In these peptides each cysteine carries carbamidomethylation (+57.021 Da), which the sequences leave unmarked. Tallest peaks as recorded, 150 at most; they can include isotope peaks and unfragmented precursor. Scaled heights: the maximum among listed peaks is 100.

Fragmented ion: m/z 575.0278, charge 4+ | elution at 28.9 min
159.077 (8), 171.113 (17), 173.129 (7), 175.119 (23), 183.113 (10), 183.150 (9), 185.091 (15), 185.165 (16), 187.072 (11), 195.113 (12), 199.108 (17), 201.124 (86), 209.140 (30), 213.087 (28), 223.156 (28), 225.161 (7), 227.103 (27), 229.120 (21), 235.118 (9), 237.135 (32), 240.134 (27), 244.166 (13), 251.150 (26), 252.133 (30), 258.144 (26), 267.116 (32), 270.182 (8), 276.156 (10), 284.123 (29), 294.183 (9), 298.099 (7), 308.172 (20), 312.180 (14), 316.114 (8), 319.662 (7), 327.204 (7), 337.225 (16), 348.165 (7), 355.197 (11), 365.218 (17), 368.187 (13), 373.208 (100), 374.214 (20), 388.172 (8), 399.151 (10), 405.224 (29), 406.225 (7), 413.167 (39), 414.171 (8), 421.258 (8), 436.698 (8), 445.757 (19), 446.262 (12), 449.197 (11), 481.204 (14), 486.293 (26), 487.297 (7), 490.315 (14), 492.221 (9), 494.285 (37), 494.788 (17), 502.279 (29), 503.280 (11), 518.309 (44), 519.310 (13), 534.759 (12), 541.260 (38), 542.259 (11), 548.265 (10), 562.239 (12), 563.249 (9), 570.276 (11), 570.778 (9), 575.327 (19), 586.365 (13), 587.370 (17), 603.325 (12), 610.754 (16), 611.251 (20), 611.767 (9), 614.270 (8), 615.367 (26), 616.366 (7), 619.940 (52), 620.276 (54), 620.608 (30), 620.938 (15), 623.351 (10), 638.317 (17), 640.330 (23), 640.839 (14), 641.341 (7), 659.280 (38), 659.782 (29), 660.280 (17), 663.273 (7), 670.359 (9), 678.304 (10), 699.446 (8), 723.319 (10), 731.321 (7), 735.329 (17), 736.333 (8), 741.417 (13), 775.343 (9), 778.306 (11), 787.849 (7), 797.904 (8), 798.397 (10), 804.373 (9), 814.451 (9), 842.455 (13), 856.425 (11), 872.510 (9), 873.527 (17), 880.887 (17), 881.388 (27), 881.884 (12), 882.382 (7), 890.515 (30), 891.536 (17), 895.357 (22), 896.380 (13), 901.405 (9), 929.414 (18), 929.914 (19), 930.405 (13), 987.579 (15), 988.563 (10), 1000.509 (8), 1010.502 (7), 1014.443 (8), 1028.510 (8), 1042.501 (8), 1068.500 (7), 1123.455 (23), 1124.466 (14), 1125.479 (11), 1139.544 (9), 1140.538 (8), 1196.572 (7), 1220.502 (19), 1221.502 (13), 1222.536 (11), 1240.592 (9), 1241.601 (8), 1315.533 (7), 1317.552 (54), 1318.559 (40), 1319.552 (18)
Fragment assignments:
294.183 y2 +FK
678.304 y5 +HCS
735.329 y6 +G
895.357 y7 +C
1123.455 y9 +PM
562.239 y9++
1220.502 y10 +P
610.754 y10++
1317.552 y11 +P
659.280 y11++
723.319 y12++ +K
787.849 y13++ +E
880.887 y15++ +GE
929.414 y16++ +P
619.940 y16+++
1014.443 y18++ +GI
270.182 b3 +GVL
327.204 b4 +G
611.251 y10++ iso1
620.276 y16+++ iso1
620.608 y16+++ iso2
620.938 y16+++ iso3
659.782 y11++ iso1
660.280 y11++ iso2
736.333 y6 iso1
881.388 y15++ iso1
881.884 y15++ iso2
882.382 y15++ iso3
929.914 y16++ iso1
1124.466 y9 iso1
1125.479 y9 iso2
1221.502 y10 iso1
1318.559 y11 iso1
1319.552 y11 iso2
Candidate: GVLGIPGEEKPPPMCGHCSFK [0.99]
Modifications: only the fixed ones
Formula: C100H157N27O29S3
Mass error: +0.8 ppm
Measured neutral mass: 2296.082 Da
Residues the ladder does not order: G1-L3, G7-E8, P13-M14, H17-S19, F20-K21

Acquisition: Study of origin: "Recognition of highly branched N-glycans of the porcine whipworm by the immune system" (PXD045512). The material is from Trichuris suis. The study characterises N-glycans of the porcine whipworm Trichuris suis and tests their recognition by lectins, C-reactive protein and infected pig sera using a natural glycan microarray. The deposited LC-MS/MS run is a proteomic identification of a selected SDS-PAGE gel band from worm material. Protease used: trypsin. Recorded on Q Exactive.